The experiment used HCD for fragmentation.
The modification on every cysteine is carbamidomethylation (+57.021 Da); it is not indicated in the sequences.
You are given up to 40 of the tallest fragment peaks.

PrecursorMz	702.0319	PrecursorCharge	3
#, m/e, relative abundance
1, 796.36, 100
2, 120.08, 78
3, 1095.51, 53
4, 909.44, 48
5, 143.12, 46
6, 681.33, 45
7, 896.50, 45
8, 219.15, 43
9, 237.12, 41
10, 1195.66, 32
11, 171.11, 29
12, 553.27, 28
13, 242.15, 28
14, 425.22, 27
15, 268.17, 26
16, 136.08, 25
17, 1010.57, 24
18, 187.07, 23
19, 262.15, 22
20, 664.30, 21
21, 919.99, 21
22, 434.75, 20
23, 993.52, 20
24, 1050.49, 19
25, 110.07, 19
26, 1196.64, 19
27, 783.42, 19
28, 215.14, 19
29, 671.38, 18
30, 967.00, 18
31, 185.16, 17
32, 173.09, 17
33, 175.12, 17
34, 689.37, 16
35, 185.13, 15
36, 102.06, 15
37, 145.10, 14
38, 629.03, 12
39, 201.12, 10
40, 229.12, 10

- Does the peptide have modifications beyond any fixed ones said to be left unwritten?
  None to report.

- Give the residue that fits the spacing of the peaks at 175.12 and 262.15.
  With a residue mass of 87.03, serine (S) matches the gap of 87.03.

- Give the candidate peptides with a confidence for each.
  ATLVFHNLLGEIDQQYSR - 0.99

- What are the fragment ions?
  - Imm-E, 102.06
- Imm-H, 110.07
- Imm-F, 120.08
- Imm-Y, 136.08
- internal-LG-CO, 143.12
- a2, 145.10
- internal-LG, 171.11
- b2, 173.09
- y1, 175.12
- internal-GE, 187.07
- internal-ID-CO, 201.12
- internal-TL, 215.14
- internal-ID, 229.12
- y2, 262.15
- b3-H2O, 268.17
- y3, 425.22
- y4, 553.27
- y5-NH3, 664.30
- y5, 681.33
- b7, 783.42
- y6, 796.36
- b8, 896.50
- y7, 909.44
- y9, 1095.51